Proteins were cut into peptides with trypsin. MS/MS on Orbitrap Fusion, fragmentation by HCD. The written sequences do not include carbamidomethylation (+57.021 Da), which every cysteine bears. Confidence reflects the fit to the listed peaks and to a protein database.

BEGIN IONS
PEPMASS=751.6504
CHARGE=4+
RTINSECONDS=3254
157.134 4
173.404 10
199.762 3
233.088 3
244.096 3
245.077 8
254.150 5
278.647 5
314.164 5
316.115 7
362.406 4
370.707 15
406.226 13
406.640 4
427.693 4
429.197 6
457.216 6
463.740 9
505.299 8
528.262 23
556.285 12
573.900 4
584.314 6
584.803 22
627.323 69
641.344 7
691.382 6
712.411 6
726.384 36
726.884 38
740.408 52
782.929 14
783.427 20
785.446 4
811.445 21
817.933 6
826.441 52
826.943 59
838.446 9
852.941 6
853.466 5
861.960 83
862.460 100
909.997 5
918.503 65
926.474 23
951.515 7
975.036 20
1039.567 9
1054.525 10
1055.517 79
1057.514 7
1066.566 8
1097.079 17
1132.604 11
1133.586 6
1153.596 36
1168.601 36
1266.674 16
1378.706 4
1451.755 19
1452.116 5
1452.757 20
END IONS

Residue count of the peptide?
27 residues long.

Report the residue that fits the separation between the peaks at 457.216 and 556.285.
Gap: 99.069 | Match: valine (V) | Residue mass: 99.068

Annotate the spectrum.
505.299 (y4), 691.382 (y5 +W), 838.446 (y6 +F), 1066.566 (y8 +DI), 1153.596 (y9 +S), 1266.674 (y10 +I), 1451.755 (y12 +GQ), 726.384 (y12²⁺), 782.929 (y13²⁺ +I), 826.441 (y14²⁺ +S), 861.960 (y15²⁺ +A), 918.503 (y16²⁺ +L), 975.036 (y17²⁺ +L), 1039.567 (y18²⁺ +Q(deam)), 1097.079 (y19²⁺ +D), 1132.604 (y20²⁺ +A), 457.216 (b4), 556.285 (b5 +V), 278.647 (b5²⁺), 627.323 (b6 +A), 314.164 (b6²⁺), 740.408 (b7 +I), 370.707 (b7²⁺), 811.445 (b8 +A), 406.226 (b8²⁺), 926.474 (b9 +D), 463.740 (b9²⁺), 1055.517 (b10 +Q(deam)), 528.262 (b10²⁺), 1168.601 (b11 +L), 584.803 (b11²⁺), 641.344 (b12²⁺ +L), 817.933 (y14-NH3²⁺), 909.997 (y16-NH3²⁺), 712.411 (a7), 245.077 (DQ(deam) internal), 316.115 (ADQ(deam) internal), 429.197 (IADQ(deam) internal), 726.884 (y12²⁺ M+1), 783.427 (y13²⁺ M+1), 826.943 (y14²⁺ M+1), 862.460 (y15²⁺ M+1), 1452.757 (y12 M+1)

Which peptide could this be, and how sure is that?
#1 RANDVAIADQ(deam)LLASIGQISDIFWETKK, probability 0.99

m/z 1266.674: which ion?
That peak, m/z 1266.674, is y10: the last 10 residues (ISDIFWETKK), charge 1+.

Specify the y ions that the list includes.
y4, y5, y6, y8, y9, y10, y12, y13, y14, y15, y16, y17, y18, y19 and y20.

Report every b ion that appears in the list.
b4, b5, b6, b7, b8, b9, b10, b11 and b12.

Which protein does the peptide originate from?
Superoxide dismutase [Ni] (sodN, A0A0D8FWJ3), residues 177 to 203.